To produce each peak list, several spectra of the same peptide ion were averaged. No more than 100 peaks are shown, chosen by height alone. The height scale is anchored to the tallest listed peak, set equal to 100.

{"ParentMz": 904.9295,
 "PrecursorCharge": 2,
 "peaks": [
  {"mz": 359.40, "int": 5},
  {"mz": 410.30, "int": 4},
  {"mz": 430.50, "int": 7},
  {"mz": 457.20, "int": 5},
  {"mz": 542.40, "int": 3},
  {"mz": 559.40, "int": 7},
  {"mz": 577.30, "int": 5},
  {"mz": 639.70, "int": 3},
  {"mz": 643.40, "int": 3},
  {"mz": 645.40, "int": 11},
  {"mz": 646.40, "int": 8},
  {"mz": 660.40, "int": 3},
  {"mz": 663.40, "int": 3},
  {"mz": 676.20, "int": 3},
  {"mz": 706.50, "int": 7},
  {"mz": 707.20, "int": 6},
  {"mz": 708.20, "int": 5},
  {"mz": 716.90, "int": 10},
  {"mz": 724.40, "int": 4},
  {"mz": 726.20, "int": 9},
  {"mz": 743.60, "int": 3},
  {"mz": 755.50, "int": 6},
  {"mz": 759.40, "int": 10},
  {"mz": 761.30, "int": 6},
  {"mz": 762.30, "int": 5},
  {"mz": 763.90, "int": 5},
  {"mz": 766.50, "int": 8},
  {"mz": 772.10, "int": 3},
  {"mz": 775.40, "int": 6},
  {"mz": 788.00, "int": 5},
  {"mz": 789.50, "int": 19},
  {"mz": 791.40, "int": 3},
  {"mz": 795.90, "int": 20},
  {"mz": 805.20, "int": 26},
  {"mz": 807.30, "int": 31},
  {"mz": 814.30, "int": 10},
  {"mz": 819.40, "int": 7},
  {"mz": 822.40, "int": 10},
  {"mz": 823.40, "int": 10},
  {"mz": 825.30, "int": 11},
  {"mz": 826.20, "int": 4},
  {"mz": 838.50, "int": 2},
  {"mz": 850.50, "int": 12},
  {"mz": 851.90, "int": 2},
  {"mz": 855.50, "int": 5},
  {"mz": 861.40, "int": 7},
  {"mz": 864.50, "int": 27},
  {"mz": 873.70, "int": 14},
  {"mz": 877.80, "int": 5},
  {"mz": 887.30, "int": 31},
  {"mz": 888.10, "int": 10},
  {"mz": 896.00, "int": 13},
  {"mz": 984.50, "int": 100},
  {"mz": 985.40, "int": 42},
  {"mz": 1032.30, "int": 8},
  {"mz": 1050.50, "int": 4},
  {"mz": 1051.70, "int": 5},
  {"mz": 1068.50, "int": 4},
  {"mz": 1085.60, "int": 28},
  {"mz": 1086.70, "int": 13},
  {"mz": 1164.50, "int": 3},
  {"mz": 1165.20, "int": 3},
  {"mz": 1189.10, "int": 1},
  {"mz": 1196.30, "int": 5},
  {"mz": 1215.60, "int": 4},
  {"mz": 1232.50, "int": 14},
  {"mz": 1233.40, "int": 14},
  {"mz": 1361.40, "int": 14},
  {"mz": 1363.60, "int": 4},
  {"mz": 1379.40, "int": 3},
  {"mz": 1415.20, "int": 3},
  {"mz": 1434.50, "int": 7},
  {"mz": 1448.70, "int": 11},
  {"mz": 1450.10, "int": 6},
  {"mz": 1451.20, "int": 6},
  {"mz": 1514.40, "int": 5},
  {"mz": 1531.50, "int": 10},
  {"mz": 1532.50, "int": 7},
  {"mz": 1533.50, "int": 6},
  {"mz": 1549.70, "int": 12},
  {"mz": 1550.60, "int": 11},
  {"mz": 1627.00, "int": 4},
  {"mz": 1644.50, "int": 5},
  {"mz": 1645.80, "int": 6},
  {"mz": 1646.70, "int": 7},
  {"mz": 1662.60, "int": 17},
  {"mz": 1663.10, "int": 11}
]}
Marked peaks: y3 +VIK = 359.40 | y6 +SQA = 645.40 | y7 +N = 759.40 | y8 +Q = 887.30 | y9 +P = 984.50 | y10 +T = 1085.60 | y11 +M(ox) = 1232.50 | y13 +SE = 1448.70 | y14++ +C(cam) = 805.20 | b5 = 577.30 | b6 +M(ox) = 724.40 | b7 +T = 825.30 | b9 +PQ = 1050.50 | b10 +N = 1164.50 | b12 +SQ = 1379.40 | b14 +AV = 1549.70 | b15 +I = 1662.60 | y10-NH3 = 1068.50 | y11-NH3 = 1215.60 | y14-H2O++ = 795.90 | b7-H2O = 807.30 | b15-NH3 = 1645.80 | parent-H2O++ = 896.00 | b7 isotope = 826.20 | y9 isotope = 985.40 | y10 isotope = 1086.70 | y11 isotope = 1233.40 | b14 isotope = 1550.60
Proposed peptide: LSC(cam)SEM(ox)TPQNSQAVIK
Conf.: near certain, 99%
Other candidates: -
Elemental formula: C73H125N21O28S2
Intensity explained: 54%
Protein match: Replication factor C subunit 1 (rfc1, O60182)
Location: 589-604
Protein's organism: Schizosaccharomyces pombe

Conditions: Taxon: Schizosaccharomyces pombe. For these spectra the fragmentation method was CID. The fragment scans are low resolution (about ±0.5 m/z).